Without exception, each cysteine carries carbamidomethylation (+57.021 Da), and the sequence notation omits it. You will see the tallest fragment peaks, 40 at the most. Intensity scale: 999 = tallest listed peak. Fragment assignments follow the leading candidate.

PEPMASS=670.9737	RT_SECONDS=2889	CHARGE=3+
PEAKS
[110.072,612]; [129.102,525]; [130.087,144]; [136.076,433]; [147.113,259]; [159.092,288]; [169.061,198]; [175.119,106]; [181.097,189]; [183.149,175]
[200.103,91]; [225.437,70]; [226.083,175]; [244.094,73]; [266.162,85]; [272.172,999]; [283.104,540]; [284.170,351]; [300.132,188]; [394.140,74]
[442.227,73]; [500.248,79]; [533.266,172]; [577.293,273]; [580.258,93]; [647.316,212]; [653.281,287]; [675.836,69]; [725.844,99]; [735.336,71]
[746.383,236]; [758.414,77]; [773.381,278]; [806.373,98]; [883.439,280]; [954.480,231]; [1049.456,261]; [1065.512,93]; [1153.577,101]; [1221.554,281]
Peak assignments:
- 147.113: y1 +K
- 284.170: y2 +H
- 500.248: y4 +SE
- 647.316: y5 +F
- 746.383: y6 +V
- 883.439: y7 +H
- 442.227: y7 2+
- 954.480: y8 +A
- 1153.577: y10 +AQ
- 577.293: y10 2+
- 129.102: y1-H2O
- 130.087: y1-NH3
- 266.162: y2-H2O
- 1065.512: y9-NH3
- 725.844: y12-H2O 2+
- 169.061: b2-H2O
- 283.104: b3-H2O
- 200.103: AQ internal
- 226.083: NE-H2O internal
- 244.094: NE internal
- 300.132: GNQ internal
- 110.072: H immonium
- 159.092: W immonium
Peptide call: EGNQNEWAQAHVFSEHK [0.99]
Calculated mass: 2009.8980 Da | Bond coverage: 8 of 16 | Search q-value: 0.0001 | Taxon: Solanum lycopersicum | Observed mass: 2009.899 Da

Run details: The sample was taken from Solanum lycopersicum. Cleavage enzyme: trypsin. Which instrument? Q Exactive.